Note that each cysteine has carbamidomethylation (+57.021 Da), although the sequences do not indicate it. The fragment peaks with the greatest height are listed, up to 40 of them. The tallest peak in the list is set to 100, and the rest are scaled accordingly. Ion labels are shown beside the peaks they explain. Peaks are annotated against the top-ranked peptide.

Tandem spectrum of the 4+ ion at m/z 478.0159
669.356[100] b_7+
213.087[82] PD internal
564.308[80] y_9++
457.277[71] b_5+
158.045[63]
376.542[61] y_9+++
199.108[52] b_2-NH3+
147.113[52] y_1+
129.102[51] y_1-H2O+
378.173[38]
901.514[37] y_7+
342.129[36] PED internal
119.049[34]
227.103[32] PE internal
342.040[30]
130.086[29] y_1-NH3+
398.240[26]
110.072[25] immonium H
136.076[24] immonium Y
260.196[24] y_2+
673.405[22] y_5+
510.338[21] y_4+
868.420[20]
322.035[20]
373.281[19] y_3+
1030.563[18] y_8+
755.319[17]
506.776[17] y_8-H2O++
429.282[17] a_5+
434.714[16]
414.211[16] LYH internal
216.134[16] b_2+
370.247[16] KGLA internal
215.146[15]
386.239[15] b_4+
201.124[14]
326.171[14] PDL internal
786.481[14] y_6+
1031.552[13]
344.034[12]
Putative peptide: SKGLAPDLPEDLYHLIK 0.99
PTMs: none
Elemental formula: C88H141N21O26
Calculated monoisotopic mass: 1908.0357 Da
Explained intensity: 75%
Cleavages seen: 13 of 16
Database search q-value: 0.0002
From protein: Small ribosomal subunit protein uS15 (Rps13, P62301)
Protein positions: 77-93
Measured neutral mass: 1908.034 Da
Order not shown by the fragments: S1-K2, G3-L4, P6-D7

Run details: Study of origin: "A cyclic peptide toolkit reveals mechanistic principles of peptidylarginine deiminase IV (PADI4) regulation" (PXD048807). This sample is of Mus musculus origin. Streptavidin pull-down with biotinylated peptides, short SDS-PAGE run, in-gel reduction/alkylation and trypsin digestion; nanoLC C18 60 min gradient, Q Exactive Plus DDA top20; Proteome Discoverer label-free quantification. Recorded for this sample: strain: E14 mouse embryonic stem cells; material: cell lysate; genotype: stable expression of human PADI4; extract: cyclic peptide pull-down. Protease used: trypsin. Ion dissociation was performed by HCD.